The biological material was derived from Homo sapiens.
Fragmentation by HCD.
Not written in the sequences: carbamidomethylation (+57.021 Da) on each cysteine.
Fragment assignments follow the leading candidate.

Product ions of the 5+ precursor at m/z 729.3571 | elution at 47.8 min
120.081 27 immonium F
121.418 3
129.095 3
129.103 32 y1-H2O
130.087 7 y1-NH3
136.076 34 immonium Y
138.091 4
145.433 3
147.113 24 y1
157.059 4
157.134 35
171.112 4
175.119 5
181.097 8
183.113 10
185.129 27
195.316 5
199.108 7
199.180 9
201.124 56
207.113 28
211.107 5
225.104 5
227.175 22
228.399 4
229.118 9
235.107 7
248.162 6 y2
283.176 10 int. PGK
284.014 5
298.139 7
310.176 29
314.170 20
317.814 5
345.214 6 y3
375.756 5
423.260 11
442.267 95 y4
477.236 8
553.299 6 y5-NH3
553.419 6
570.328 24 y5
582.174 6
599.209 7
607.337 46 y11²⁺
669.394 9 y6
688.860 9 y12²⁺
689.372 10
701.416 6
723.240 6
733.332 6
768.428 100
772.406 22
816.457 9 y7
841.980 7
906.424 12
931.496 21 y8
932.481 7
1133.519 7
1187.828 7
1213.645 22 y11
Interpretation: [Carbamyl]-NAYIDIQLRIASFSQN[Deamidated]CDIYPGKDFVQPPTK
Confidence in the match: outside chance, 25%
Close rivals: [Carbamyl]-N[Deamidated]AYIDIQLRIASFSQNCDIYPGKDFVQPPTK (outside chance, 20%); [Carbamyl]-NAYIDIQ[Deamidated]LRIASFSQNCDIYPGKDFVQPPTK (outside chance, 15%); [Carbamyl]-NAYIDIQLRIASFSQ[Deamidated]NCDIYPGKDFVQPPTK (outside chance, 15%); anything else (outside chance, 25%)
Positional isomers that this scan does not fully resolve.
Observed mass: 3641.749 Da